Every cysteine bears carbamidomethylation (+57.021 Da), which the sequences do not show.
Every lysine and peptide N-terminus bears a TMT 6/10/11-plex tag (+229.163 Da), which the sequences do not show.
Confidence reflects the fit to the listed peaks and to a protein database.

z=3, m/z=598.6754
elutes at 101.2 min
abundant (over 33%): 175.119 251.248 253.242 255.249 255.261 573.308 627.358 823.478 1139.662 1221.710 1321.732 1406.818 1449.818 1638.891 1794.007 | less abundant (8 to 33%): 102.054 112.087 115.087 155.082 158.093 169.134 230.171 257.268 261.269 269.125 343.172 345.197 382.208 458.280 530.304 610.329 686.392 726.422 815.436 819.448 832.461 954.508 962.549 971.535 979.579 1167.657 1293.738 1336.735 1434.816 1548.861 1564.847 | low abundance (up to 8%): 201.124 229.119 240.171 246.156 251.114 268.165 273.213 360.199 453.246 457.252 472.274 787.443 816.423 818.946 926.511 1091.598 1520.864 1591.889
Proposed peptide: DLDIERPVPGINAR
Posterior probability: 99%
Mods: only the fixed ones | Theoretical neutral mass: 1792.9998 Da | Mass error: +2.5 ppm | Matched intensity: 72% | Backbone bonds with an ion: 13 of 13 | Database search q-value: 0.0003 | Observed mass: 1793.004 Da
Identified fragments: 102.054 [immonium E]; 112.087 [immonium R-17]; 155.082 [int PG]; 158.093 [y(1)-17]; 175.119 [y(1)]; 201.124 [int LD-28]; 229.119 [int LD]; 230.171 [tag ion]; 246.156 [y(2)]; 268.165 [int PGI]; 343.172 [y(3)-17]; 345.197 [b(1)]; 360.199 [y(3)]; 382.208 [int PGIN]; 453.246 [int PGINA]; 458.280 [b(2)]; 530.304 [y(5)]; 573.308 [b(3)]; 610.329 [y(6)-17]; 627.358 [y(6)]; 686.392 [b(4)]; 726.422 [y(7)]; 787.443 [a(5)]; 815.436 [b(5)]; 823.478 [y(8)]; 954.508 [b(6)-17]; 962.549 [y(9)-17]; 971.535 [b(6)]; 979.579 [y(9)]; 1091.598 [y(10)-17]; 1139.662 [a(8)]; 1167.657 [b(8)]; 1221.710 [y(11)]; 1293.738 [a(10)]; 1321.732 [b(10)]; 1336.735 [y(12)]; 1406.818 [a(11)]; 1434.816 [b(11)]; 1449.818 [y(13)]; 1520.864 [a(12)]; 1548.861 [b(12)]; 1794.007 [precursor]

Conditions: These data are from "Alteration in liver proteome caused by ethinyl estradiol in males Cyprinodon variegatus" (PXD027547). The sample was obtained from Cyprinodon variegatus. The sample: run type: fraction series; material: liver; sex: male; TMT mix: 5 ethinyl estradiol 100 ng/L pools and 5 solvent control (DMSO) pools; time: 7 days exposure. The protein sample was treated with trypsin for digestion. Measurements were performed with LTQ Orbitrap Elite as the instrument.